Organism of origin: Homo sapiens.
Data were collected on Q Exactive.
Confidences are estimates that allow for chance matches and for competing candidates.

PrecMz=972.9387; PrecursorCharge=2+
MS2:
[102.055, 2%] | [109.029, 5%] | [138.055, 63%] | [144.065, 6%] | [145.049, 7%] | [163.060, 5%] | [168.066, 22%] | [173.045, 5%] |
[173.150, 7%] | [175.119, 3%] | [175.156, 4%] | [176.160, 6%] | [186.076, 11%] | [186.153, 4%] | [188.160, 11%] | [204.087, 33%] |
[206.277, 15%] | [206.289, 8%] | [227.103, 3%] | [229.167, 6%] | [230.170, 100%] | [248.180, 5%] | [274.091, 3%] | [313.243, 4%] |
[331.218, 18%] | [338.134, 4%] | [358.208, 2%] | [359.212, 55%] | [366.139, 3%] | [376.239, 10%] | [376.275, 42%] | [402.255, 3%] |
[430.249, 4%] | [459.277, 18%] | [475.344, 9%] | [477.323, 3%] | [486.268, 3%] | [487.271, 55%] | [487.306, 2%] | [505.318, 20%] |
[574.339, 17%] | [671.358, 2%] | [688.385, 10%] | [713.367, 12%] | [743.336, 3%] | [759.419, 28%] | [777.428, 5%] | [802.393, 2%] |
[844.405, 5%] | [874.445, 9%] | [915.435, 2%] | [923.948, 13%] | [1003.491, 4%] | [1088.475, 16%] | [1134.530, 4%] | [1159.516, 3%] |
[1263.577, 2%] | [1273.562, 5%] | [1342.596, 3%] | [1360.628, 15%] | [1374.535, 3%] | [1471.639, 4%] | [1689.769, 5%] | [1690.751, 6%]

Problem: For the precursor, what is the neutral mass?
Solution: The calculation (m/z − 1.00728) × 2 returns 1943.863 Da.

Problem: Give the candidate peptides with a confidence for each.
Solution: (+229.16)-EQPEMEDANS(+79.97)EK(+229.16)
Probability: 0.99

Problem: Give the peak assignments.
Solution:
376.275,y1
505.318,y2
359.212,b1
487.271,b2
713.367,b4
844.405,b5
1088.475,b7
1159.516,b8
1273.562,b9
487.306,y2-H2O
574.339,y3-H3PO4
688.385,y4-H3PO4
759.419,y5-H3PO4
874.445,y6-H3PO4
1003.491,y7-H3PO4
1134.530,y8-H3PO4
1263.577,y9-H3PO4
1360.628,y10-H3PO4
331.218,a1
459.277,a2
923.948,precursor-H3PO4^2+
227.103,int. PE
102.055,imm. E
230.170,intact tag

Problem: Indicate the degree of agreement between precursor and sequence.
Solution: The theoretical value, m/z 972.9367, yields a relative error of +2.0 ppm.

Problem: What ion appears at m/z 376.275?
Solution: m/z 376.275 = y1; the last residue (K), charge 1+.